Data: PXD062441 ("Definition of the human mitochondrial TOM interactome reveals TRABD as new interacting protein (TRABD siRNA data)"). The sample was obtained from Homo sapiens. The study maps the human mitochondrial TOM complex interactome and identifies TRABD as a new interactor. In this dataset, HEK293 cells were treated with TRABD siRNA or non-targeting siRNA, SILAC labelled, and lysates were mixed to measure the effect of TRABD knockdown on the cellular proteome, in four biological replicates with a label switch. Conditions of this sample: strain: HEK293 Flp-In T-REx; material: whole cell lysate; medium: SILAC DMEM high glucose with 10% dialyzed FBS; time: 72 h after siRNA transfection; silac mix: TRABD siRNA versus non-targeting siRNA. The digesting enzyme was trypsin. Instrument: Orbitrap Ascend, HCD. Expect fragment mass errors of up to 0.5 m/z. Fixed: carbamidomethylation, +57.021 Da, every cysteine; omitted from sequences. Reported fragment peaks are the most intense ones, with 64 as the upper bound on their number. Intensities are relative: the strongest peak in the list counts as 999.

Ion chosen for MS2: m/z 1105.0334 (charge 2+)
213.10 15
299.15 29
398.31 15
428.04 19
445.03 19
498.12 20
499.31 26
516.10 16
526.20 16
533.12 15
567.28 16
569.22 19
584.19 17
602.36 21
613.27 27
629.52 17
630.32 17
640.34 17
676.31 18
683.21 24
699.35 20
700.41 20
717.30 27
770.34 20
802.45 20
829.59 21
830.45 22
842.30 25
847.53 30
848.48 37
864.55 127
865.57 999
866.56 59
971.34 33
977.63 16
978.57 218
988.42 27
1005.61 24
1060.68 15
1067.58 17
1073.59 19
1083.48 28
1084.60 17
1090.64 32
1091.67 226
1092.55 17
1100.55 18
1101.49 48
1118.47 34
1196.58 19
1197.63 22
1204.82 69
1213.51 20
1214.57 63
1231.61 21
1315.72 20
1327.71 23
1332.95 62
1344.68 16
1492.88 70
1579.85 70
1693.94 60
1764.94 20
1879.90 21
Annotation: 865.57 = y7, 1091.67 = y9, 978.57 = y8, 1492.88 = y12, 1579.85 = y13, 1204.82 = y10, 1214.57 = b11-NH3, 1332.95 = y11, 1693.94 = y14, 866.56 = y7 iso1, 1101.49 = b10-NH3, 848.48 = y7-NH3, 1118.47 = b10, 299.15 = y2, 988.42 = b9-NH3, 613.27 = b6-NH3, 717.30 = b7, 499.31 = b5-NH3, 1005.61 = b9, 1327.71 = b12-NH3, 602.36 = a6, 1231.61 = b11, 1879.90 = y16, 1213.51 = b11-H2O, 498.12 = b5-H2O, 700.41 = b7-NH3, 699.35 = b7-H2O, 1100.55 = b10-H2O, 630.32 = b6, 1092.55 = y9 iso1, 1344.68 = b12, 398.31 = y3
Peptide candidates:
- NTNDANSCQIIIPQNQVNR[+10.0083]: very high
Formula: C82[13C]6H147N27[15N]4O33S | Theoretical neutral mass: 2208.0581 Da | Precursor error: -2.6 ppm | Bond coverage: 11 of 18 | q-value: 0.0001 | Neutral mass: 2208.052 Da | Order not shown by the fragments: N1-N3, D4-A5, P13-Q16, N18-R19